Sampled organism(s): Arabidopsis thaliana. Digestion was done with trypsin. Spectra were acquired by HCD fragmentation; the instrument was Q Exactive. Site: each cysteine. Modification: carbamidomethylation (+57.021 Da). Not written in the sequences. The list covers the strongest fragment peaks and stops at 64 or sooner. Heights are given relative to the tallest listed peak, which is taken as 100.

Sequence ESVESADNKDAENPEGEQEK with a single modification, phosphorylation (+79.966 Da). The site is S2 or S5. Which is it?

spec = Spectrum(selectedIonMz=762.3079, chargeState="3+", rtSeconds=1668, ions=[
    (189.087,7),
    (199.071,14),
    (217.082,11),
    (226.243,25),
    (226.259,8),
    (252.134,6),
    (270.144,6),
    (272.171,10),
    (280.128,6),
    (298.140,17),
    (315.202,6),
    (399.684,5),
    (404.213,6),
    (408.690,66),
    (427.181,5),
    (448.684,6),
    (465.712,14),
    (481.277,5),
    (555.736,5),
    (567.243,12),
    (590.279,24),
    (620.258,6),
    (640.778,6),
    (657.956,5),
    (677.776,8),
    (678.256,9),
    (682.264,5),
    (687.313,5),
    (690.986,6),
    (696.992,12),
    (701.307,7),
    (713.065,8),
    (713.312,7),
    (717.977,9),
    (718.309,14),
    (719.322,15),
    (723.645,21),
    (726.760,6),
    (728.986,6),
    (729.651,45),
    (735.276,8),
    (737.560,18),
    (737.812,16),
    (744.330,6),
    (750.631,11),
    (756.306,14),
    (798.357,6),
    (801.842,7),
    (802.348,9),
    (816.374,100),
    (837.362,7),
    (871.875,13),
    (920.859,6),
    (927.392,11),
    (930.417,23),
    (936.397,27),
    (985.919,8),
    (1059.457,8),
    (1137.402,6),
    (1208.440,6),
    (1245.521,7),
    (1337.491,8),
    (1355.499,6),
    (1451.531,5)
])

S5 carries the modification: ESVES[Phospho]ADNKDAENPEGEQEK. Modification at S5 explains b2 at 217.082 and y16^2+ at 920.859; modification at S2 does not.

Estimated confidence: 99%
Peak assignments: 189.087 a2 | 199.071 b2-H2O | 217.082 b2 | 298.140 b3-H2O | 399.684 y7-H2O^2+ | 404.213 y3 | 408.690 y7^2+ | 427.181 b4-H2O | 465.712 y8^2+ | 590.279 y5 | 678.256 b12^2+ | 687.313 y12^2+ | 701.307 y6-H2O | 719.322 y6 | 726.760 b13-NH3^2+ | 729.651 p-H3PO4^3+ | 735.276 b13^2+ | 744.330 y13^2+ | 756.306 p-H2O^3+ | 798.357 y7-H2O | 801.842 y14^2+ | 802.348 y14^2+ 13C | 816.374 y7 | 837.362 y15^2+ | 871.875 y16-H3PO4^2+ | 920.859 y16^2+ | 930.417 y8 | 936.397 y17-H3PO4^2+ | 1059.457 y9 | 1137.402 b10-H2O | 1208.440 b11-H2O | 1245.521 y11 | 1337.491 b12-H2O | 1355.499 b12 | 1451.531 b13-H2O